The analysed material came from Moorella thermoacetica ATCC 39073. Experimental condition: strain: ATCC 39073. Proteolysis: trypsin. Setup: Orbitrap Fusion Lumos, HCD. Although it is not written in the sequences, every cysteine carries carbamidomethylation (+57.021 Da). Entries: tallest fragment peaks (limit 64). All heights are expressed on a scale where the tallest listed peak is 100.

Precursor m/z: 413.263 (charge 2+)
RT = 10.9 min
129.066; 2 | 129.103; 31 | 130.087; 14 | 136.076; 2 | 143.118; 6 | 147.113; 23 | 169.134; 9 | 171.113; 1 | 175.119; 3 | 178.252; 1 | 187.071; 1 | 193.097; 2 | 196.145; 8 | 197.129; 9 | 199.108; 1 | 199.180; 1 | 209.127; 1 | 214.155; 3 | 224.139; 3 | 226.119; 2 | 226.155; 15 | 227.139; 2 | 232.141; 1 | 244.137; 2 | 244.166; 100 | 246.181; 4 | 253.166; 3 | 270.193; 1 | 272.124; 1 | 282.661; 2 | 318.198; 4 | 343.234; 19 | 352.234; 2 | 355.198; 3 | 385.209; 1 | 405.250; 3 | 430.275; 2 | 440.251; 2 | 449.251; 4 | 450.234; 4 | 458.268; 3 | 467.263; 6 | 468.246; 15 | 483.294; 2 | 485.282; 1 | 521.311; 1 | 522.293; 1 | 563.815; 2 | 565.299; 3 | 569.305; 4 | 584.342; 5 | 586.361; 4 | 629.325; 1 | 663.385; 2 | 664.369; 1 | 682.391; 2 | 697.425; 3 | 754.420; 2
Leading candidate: KLGPSPVK [99%]
PTMs: none
Elemental formula: C38H68N10O10
Intensity explained: 28%
Cleavages seen: 5 of 7
Observed mass: 824.511 Da
Order not fixed by the main ion series: G3-S5
Fragment annotation:
  129.103 y1-H2O
  130.087 y1-NH3
  147.113 y1
  246.181 y2
  343.234 y3
  483.294 b5
  584.342 y6
  697.425 y7